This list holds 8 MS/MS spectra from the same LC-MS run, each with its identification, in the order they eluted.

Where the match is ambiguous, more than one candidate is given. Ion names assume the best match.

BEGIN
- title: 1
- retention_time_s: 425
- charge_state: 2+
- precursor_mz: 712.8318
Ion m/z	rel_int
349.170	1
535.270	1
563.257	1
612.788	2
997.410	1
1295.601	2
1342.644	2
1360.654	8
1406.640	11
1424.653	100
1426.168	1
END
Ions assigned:
* 349.170 = y3 +SDK
* 535.270 = y5 +SV
* 997.410 = y9
* 563.257 = y10++ +K
* 612.788 = y11++ +V
* 1295.601 = y12 +A
* 1424.653 = precursor
Interpretation: EAVKDM[Oxidation]AESVSDK
Confidence in the match: very likely
Alternatives: nothing close
Modifications: oxidation on M6; Theoretical neutral mass: 1423.6501 Da; Cleavages seen: 6 of 12; Precursor neutral mass: 1423.649 Da; Order not fixed by the main ion series: D5-E8, S9-V10, S11-K13

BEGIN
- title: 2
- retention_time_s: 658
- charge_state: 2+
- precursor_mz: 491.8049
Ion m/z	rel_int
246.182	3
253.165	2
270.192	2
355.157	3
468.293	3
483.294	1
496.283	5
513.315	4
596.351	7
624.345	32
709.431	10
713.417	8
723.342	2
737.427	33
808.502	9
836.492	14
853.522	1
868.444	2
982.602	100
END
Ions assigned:
* 246.182 = y2 +VK
* 713.417 = y6
* 270.192 = b2 +IR
* 496.283 = b4 +PE
* 624.345 = b5 +Q
* 737.427 = b6 +L
* 836.492 = b7 +V
* 253.165 = b2-NH3
* 468.293 = a4
* 596.351 = a5
* 709.431 = a6
* 808.502 = a7
* 483.294 = precursor-NH3++
* 982.602 = precursor
Interpretation: IRPEQLVK
Confidence in the match: near certain
Alternatives: nothing close
Modifications: none; Theoretical neutral mass: 981.5971 Da; Cleavages seen: 5 of 7; Precursor neutral mass: 981.595 Da; Order not fixed by the main ion series: I1-R2, P3-E4

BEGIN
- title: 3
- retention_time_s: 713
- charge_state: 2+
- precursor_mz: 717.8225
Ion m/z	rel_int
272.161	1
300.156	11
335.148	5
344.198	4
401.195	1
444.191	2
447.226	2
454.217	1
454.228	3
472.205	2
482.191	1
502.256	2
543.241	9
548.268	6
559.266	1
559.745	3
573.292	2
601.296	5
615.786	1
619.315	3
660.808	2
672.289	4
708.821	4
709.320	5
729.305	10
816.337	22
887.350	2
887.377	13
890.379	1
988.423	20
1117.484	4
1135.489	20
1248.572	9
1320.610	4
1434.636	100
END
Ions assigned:
* 335.148 = y2 +C[Carbamidomethyl]R
* 472.205 = y3 +H
* 543.241 = y4 +A
* 672.289 = y5 +E
* 729.305 = y6 +G
* 816.337 = y7 +S
* 887.377 = y8 +A
* 444.191 = y8++
* 988.423 = y9 +T
* 1135.489 = y10 +F
* 1248.572 = y11 +L
* 300.156 = b3 +DAL
* 447.226 = b4 +F
* 548.268 = b5 +T
* 1117.484 = y10-H2O
* 615.786 = y11-H2O++
* 601.296 = b6-H2O
* 272.161 = a3
* 708.821 = precursor-H2O++
* 1434.636 = precursor
* 709.320 = precursor-H2O++ isotope
Interpretation: DALFTASGEAHC[Carbamidomethyl]R
Confidence in the match: near certain
Alternatives: nothing close
Modifications: carbamidomethylation on C12; Theoretical neutral mass: 1433.6358 Da; Cleavages seen: 10 of 12; Precursor neutral mass: 1433.630 Da; Order not fixed by the main ion series: D1-A2, C12-R13

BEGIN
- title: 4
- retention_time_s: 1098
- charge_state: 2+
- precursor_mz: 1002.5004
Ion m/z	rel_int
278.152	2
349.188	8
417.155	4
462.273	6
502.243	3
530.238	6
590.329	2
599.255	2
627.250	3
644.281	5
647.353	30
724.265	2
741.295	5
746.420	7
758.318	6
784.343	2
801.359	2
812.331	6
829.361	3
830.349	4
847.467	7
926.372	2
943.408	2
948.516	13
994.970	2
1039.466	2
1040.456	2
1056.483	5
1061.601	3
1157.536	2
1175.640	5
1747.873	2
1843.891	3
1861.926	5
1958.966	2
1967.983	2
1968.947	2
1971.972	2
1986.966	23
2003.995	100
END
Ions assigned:
* 278.152 = y2 +MK
* 349.188 = y3 +A
* 462.273 = y4 +L
* 590.329 = y5 +Q
* 647.353 = y6 +G
* 746.420 = y7 +V
* 847.467 = y8 +T
* 948.516 = y9 +T
* 1061.601 = y10 +I
* 1175.640 = y11 +N
* 1747.873 = y16
* 1861.926 = y17 +N
* 417.155 = b4
* 530.238 = b5 +L
* 644.281 = b6 +N
* 758.318 = b7 +N
* 829.361 = b8 +A
* 943.408 = b9 +N
* 1056.483 = b10 +I
* 1157.536 = b11 +T
* 1843.891 = y17-H2O
* 627.250 = b6-NH3
* 741.295 = b7-NH3
* 812.331 = b8-NH3
* 926.372 = b9-NH3
* 1039.466 = b10-NH3
* 502.243 = a5
* 801.359 = a8
* 2003.995 = precursor
Interpretation: AANC[Carbamidomethyl]LNNANITTVGQLAMK
Confidence in the match: near certain
Alternatives: nothing close
Modifications: carbamidomethylation on C4; Theoretical neutral mass: 2002.9928 Da; Cleavages seen: 16 of 18; Precursor neutral mass: 2002.986 Da; Order not fixed by the main ion series: M18-K19

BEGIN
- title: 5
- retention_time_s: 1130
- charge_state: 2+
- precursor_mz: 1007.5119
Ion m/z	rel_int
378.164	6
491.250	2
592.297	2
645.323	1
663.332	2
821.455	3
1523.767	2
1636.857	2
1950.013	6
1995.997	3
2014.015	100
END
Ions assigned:
* 821.455 = y7
* 1523.767 = y14
* 1636.857 = y15 +I
* 378.164 = b3 +TFE
* 491.250 = b4 +I
* 592.297 = b5 +T
* 663.332 = b6 +A
* 645.323 = b6-H2O
* 2014.015 = precursor
Interpretation: TFEITATDDAKPM[Oxidation]VLAFK
Confidence in the match: very likely
Alternatives: nothing close
Modifications: oxidation on M13; Theoretical neutral mass: 2013.0129 Da; Cleavages seen: 5 of 17; Precursor neutral mass: 2013.009 Da; Order not fixed by the main ion series: T1-E3, T7-K11, P12-K18

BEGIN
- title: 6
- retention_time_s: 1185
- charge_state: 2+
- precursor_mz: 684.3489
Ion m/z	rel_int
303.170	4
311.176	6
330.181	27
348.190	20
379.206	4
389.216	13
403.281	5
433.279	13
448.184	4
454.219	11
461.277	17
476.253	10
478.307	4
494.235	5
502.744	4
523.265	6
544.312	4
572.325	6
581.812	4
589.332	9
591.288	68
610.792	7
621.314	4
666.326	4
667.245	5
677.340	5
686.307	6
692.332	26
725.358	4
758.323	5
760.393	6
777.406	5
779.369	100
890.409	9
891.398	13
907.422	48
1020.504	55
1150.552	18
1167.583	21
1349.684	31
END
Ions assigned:
* 379.206 = y3 +FGR
* 494.235 = y4 +D
* 591.288 = y5 +P
* 692.332 = y6 +T
* 779.369 = y7 +S
* 907.422 = y8 +Q
* 454.219 = y8++
* 1020.504 = y9 +L
* 1167.583 = y10 +F
* 348.190 = b3 +ISF
* 461.277 = b4 +L
* 589.332 = b5 +Q
* 777.406 = b7 +ST
* 890.409 = y8-NH3
* 1150.552 = y10-NH3
* 330.181 = b3-H2O
* 760.393 = b7-NH3
* 433.279 = a4
* 389.216 = int FLQ
Interpretation: ISFLQSTPDFGR
Confidence in the match: near certain
Alternatives: nothing close
Modifications: none; Theoretical neutral mass: 1366.6881 Da; Cleavages seen: 8 of 11; Precursor neutral mass: 1366.683 Da; Order not fixed by the main ion series: I1-S2, F10-R12

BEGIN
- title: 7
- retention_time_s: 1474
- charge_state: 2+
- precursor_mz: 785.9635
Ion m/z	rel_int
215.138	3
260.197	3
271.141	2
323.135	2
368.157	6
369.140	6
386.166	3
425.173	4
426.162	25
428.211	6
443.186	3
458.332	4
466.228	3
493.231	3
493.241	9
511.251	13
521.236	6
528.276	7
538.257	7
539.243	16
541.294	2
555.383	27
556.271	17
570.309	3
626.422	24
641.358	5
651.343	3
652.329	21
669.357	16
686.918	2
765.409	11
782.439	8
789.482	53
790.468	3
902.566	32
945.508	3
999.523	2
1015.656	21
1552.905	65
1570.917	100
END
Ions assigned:
* 260.197 = y2 +LK
* 458.332 = y4 +VV
* 555.383 = y5 +P
* 626.422 = y6 +A
* 789.482 = y7 +Y
* 902.566 = y8 +L
* 1015.656 = y9 +L
* 271.141 = b3 +QAA
* 386.166 = b4 +D
* 443.186 = b5 +G
* 556.271 = b6 +L
* 669.357 = b7 +L
* 782.439 = b8 +L
* 945.508 = b9 +Y
* 368.157 = b4-H2O
* 369.140 = b4-NH3
* 425.173 = b5-H2O
* 426.162 = b5-NH3
* 538.257 = b6-H2O
* 539.243 = b6-NH3
* 651.343 = b7-H2O
* 652.329 = b7-NH3
* 765.409 = b8-NH3
* 999.523 = b10-NH3
* 528.276 = a6
* 641.358 = a7
* 1570.917 = precursor
Interpretation: QAADGLLLYAPVVLK
Confidence in the match: near certain
Alternatives: nothing close
Modifications: none; Theoretical neutral mass: 1569.9130 Da; Cleavages seen: 10 of 14; Precursor neutral mass: 1569.912 Da; Order not fixed by the main ion series: Q1-A3, L14-K15

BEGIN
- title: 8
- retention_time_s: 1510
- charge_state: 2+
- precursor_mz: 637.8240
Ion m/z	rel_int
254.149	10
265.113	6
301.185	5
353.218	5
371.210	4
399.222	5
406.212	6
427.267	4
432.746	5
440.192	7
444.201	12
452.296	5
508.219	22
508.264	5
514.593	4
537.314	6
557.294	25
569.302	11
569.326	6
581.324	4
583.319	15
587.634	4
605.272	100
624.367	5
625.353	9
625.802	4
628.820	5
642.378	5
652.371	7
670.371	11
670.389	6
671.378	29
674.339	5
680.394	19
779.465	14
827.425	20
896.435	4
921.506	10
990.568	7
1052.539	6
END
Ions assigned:
* 508.219 = y5
* 605.272 = y6 +P
* 557.294 = b6
* 670.371 = b7 +L
* 921.506 = b10 +PPG
* 1052.539 = b11 +M
* 254.149 = b3-H2O
* 642.378 = a7
* 628.820 = precursor-H2O++
* 399.222 = int GLDL
* 440.192 = int PPGMG
Interpretation: LTGGLDLPPGMGF
Confidence in the match: very likely
Alternatives: nothing close
Modifications: none; Theoretical neutral mass: 1273.6377 Da; Cleavages seen: 5 of 12; Precursor neutral mass: 1273.633 Da; Order not fixed by the main ion series: L1-D6, P9-G10, G12-F13

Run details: Material from Akkermansia muciniphila ATCC BAA-835 was analysed. Sample details: strain: ATCC BAA-835; treatment: monoculture; medium: BHI base medium; material: cell pellet; time: 24 h. The digesting enzyme was trypsin. These spectra were measured on timsTOF Pro.